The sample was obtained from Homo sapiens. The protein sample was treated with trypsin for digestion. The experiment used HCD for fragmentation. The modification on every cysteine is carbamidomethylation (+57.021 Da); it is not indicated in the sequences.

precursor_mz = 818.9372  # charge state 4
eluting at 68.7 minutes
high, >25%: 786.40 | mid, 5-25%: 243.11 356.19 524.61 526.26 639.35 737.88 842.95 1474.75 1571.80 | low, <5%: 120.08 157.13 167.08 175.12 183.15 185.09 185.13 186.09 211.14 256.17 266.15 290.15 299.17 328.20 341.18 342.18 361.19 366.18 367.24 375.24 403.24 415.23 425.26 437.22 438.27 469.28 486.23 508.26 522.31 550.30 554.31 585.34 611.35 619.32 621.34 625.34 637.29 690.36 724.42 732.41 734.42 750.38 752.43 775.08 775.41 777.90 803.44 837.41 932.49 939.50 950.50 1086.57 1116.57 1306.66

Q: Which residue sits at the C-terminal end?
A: The residue is arginine (R).

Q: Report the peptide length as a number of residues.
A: A total of 31 residues.

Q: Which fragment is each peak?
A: 786.40: y14^2 | 842.95: y15^2 | 526.26: int. PSVGGQ | 737.88: y13^2 | 1571.80: y14 | 524.61: y14^3 | 243.11: int. GGQ | 356.19: int. GGQI | 1474.75: y13 | 256.17: b3 | 950.50: b9 | 932.49: b9-H2O | 625.34: y5 | 185.13: b2 | 939.50: y8 | 775.41: y22^3 isotope | 1086.57: y9 | 621.34: b6 | 425.26: y3 | 266.15: int. PPA | 724.42: y6 | 299.17: int. GQI | 837.41: b8 | 777.90: y14-NH3^2 | 186.09: int. GQ | 750.38: b7 | 437.22: int. AAFF | 211.14: int. LP | 120.08: Imm-F | 1306.66: y11 | 550.30: b5 | 375.24: a4 | 167.08: int. PS-H2O | 183.15: int. LP-CO | 403.24: b4 | 775.08: y22^3 | 554.31: y4 | 175.12: y1 | 290.15: int. AAF | 486.23: int. PPAGY | 366.18: int. AFF | 157.13: a2 | 185.09: int. PS | 342.18: int. VGGQ | 522.31: a5 | 341.18: int. PSVG | 1116.57: b11-H2O

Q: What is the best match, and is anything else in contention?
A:
#1 IAAFFAESLPSVGGQIIPPAGYFSQVAEHIR 99%

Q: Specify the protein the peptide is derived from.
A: 5-phosphohydroxy-L-lysine phospho-lyase (PHYKPL, Q8IUZ5), residues 207 to 237.

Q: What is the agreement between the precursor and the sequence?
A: Taking 818.9330 as the calculated m/z, the error equals +5.1 ppm.

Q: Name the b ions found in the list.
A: b2, b3, b4, b5, b6, b7, b8 and b9.